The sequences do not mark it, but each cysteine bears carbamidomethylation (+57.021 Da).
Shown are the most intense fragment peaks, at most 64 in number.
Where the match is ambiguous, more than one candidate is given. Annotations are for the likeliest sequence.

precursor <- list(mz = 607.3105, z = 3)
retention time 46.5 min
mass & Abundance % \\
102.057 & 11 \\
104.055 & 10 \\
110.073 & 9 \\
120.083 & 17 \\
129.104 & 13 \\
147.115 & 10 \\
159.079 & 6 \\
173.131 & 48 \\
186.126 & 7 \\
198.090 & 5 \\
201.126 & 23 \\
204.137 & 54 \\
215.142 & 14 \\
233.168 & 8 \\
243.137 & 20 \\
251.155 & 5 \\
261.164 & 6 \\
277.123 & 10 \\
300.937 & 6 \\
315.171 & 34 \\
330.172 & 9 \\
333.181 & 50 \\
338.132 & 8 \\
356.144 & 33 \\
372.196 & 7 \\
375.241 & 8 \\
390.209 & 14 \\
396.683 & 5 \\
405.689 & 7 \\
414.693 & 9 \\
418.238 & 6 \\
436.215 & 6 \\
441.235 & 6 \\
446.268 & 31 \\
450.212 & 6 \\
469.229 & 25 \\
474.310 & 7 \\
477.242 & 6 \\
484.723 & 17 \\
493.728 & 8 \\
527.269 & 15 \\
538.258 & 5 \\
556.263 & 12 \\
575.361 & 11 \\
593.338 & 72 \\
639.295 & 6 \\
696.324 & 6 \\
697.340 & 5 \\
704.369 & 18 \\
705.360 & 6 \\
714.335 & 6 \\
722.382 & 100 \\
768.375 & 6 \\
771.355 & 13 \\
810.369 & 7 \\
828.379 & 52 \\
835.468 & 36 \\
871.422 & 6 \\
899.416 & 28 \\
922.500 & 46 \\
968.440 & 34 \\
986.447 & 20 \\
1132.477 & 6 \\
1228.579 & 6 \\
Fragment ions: 102.057 imm(E); 575.361 y5; 375.241 y3; 186.126 b2; 474.310 y4; 714.335 b13-18^2+; 1132.477 b10
Assignment: KGDELDSEEELTVLSR
Est. probability: 90%
Elemental formula: C75H126N20O32
Calculated mass: 1818.8847 Da
Mass error: +13.7 ppm
Matched intensity: 5%
Cleavages seen: 5 of 15
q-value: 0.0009
Species: Brochothrix thermosphacta
Residues the ladder does not order: K1-G2, D3-E10, L14-R16
Likely also present: MSHISTGGGASLEFIEGK, charge 3, m/z 607.64; its peaks: 147.115 y1; 204.137 y2; 333.181 y3; 356.144 b3; 446.268 y4; 469.229 b4; 556.263 b5; 593.338 y5; 722.382 y6; 771.355 b8; 828.379 b9; 835.468 y7; 899.416 b10; 922.500 y8; 986.447 b11; 1228.579 b13

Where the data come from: Sample details: material: bacterial cells; medium: meat simulation medium; time: exponential growth phase. Peptides were generated by digestion with trypsin. Data were collected with HCD fragmentation on Q Exactive HF-X.